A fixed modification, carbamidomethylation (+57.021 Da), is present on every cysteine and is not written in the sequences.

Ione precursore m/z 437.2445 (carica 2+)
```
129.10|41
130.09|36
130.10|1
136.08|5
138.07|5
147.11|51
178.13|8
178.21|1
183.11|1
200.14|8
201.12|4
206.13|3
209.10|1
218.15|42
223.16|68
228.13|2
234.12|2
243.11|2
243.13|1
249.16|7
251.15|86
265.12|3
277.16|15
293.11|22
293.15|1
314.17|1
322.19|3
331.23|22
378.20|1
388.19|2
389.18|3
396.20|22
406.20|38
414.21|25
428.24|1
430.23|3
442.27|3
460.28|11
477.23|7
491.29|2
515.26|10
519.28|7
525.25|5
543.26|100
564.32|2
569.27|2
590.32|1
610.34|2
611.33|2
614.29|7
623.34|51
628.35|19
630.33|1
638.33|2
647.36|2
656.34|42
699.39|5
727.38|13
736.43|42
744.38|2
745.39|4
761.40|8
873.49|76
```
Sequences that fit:
- HLYEIAK [0.99]
Molecular formula: C41H64N10O11; Mass error: -1.3 ppm; Matched intensity: 92%; Bond coverage: 6 of 6; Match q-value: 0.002; Measured neutral mass: 872.474 Da; Order taken from the database: none
Matched peaks:
mz,ion
129.10,y1-H2O
130.09,y1-NH3
130.10,y1-H2O 13C
136.08,imm Y
147.11,y1
200.14,y2-H2O
201.12,y2-NH3
218.15,y2
223.16,a2
243.13,int. EI
249.16,int. LY-CO
251.15,b2
265.12,int. YE-CO
277.16,int. LY
293.11,int. YE
314.17,int. EIA
331.23,y3
396.20,b3-H2O
406.20,int. LYE
414.21,b3
428.24,precursor-H2O++
442.27,y4-H2O
460.28,y4
477.23,int. YEIA
515.26,a4
519.28,int. LYEI
525.25,b4-H2O
543.26,b4
623.34,y5
628.35,a5
638.33,b5-H2O
656.34,b5
699.39,a6
727.38,b6
736.43,y6
873.49,precursor

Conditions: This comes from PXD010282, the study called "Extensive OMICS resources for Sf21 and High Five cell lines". Species listed for the study: Spodoptera frugiperda and Trichoplusia ni. Experimental condition: strain: High Five; material: cells; extract: tryptic peptides, high pH reversed-phase prefractionated; method: MaxQuant Andromeda peak list, HCD FTMS. The proteins had been digested by trypsin. Charge deconvolution was applied to those fragments whose charge was readable.